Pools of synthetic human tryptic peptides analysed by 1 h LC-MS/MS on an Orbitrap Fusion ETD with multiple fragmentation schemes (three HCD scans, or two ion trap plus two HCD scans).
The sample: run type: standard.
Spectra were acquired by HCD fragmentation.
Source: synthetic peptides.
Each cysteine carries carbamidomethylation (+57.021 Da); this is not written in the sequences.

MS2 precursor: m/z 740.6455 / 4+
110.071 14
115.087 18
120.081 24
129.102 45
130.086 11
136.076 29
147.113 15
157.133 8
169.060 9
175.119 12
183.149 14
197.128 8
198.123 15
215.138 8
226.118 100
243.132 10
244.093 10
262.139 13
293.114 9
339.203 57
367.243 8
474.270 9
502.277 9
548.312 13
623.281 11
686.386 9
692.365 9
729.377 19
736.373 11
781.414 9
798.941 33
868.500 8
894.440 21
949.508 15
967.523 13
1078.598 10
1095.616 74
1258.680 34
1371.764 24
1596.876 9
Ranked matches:
1) MAKYEISALEGGLPQLYPLRPLQEDK (prob. 90%)
Chemical formula: C134H215N33O40S | Theoretical neutral mass: 2958.5525 Da | Precursor error: +0.1 ppm | Neutral mass: 2958.553 Da | Stretches of unproven order: M1-E5, S7-A8, L9-L13, P14-Q15, P18-R20, P21-E24
Annotation:
  129.102 y1-H2O
  130.086 y1-NH3
  136.076 imm. Y
  147.113 y1
  198.123 internal PQ-CO
  215.138 internal EI-CO
  226.118 internal PQ
  243.132 internal EI
  244.093 internal EGG
  262.139 y2
  293.114 internal YE
  339.203 internal LPQ
  367.243 internal PLR
  548.312 y9++
  623.281 b5
  686.386 y11++
  729.377 y6
  736.373 b6
  798.941 y13++
  894.440 b8
  1078.598 y9-NH3
  1095.616 y9
  1258.680 y10
  1371.764 y11
  1596.876 y13